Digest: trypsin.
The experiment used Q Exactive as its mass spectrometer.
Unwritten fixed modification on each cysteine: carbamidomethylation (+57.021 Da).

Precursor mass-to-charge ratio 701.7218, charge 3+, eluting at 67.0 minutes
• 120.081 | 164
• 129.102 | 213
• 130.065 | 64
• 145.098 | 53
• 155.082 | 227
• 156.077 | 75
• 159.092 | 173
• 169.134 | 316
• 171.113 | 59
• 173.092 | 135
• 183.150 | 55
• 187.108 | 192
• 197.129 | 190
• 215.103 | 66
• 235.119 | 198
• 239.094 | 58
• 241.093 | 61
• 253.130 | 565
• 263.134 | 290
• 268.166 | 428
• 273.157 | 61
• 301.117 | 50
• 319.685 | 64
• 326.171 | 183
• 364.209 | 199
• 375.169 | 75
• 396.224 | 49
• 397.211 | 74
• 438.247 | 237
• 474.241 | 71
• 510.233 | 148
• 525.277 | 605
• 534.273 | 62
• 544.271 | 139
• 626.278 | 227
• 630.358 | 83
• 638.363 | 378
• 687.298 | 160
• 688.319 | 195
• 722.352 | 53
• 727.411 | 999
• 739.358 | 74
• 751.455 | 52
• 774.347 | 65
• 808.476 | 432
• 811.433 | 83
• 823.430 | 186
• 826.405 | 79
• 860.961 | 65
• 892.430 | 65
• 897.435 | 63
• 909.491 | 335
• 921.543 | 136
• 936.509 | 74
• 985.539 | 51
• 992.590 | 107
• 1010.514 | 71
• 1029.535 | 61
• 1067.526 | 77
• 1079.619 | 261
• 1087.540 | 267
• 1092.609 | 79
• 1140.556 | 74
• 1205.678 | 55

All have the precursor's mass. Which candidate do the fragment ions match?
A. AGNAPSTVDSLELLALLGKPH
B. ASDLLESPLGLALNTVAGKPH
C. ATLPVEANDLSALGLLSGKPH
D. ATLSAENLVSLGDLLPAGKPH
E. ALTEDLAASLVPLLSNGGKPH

ATLPVEANDLSALGLLSGKPH, labeled C. Matching the b and y ions to the spectrum gives 3 for A, 5 for B, 15 for C, 5 for D and 5 for E.

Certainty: high
Ion assignments:
145.10	a2+
155.08	b2-H2O+
156.08	y1+
169.13	internal PV-CO
171.11	internal LG
173.09	b2+
197.13	internal PV
235.12	y2-H2O+
253.13	y2+
268.17	b3-H2O+
273.16	internal SGK
319.69	y6++
326.17	internal PVE
396.22	y8-NH3++
397.21	internal PVEA
438.25	y4+
525.28	y5+
626.28	internal PVEAND
638.36	y6+
751.46	y7+
808.48	y8+
811.43	y16++
860.96	y17++
909.49	y18++
921.54	y9+
992.59	y10+
1079.62	y11+